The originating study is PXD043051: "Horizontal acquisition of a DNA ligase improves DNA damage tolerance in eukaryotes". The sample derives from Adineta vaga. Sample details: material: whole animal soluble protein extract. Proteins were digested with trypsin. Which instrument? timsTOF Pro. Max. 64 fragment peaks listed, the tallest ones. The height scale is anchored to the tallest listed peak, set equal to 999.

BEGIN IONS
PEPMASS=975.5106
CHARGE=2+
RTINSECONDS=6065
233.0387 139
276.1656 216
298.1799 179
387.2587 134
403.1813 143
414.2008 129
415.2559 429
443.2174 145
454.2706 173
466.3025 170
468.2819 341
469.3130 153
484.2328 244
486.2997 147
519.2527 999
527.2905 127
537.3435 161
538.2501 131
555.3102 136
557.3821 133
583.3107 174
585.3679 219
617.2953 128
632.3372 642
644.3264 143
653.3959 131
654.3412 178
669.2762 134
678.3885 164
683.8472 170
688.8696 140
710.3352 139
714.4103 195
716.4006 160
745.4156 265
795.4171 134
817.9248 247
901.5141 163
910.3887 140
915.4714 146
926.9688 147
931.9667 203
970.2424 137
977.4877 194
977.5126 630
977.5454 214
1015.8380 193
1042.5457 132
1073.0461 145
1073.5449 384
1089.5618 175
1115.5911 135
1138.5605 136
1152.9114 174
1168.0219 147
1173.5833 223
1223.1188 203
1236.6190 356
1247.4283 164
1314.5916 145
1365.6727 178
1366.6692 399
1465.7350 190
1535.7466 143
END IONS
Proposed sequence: TTIVAVEYDGGVIIGADTR (99%)
Modified residues: none
Formula: C85H140N22O30
Backbone bonds with an ion: 11 of 18
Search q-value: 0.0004
Residues the ladder does not order: T1-I3, D9-G10, G11-V12, G15-D17, T18-R19
Fragment ions:
ion	m/z
y2	276.1656
b3-H2O	298.1799
a4	387.2587
b4	415.2559
b5-H2O	468.2819
b5	486.2997
y5	519.2527
b6	585.3679
y6	632.3372
b7	714.4103
y7	745.4156
y16 2+	817.9248
y9	901.5141
y11	1073.5449
y12	1236.6190
y13	1365.6727
y15	1535.7466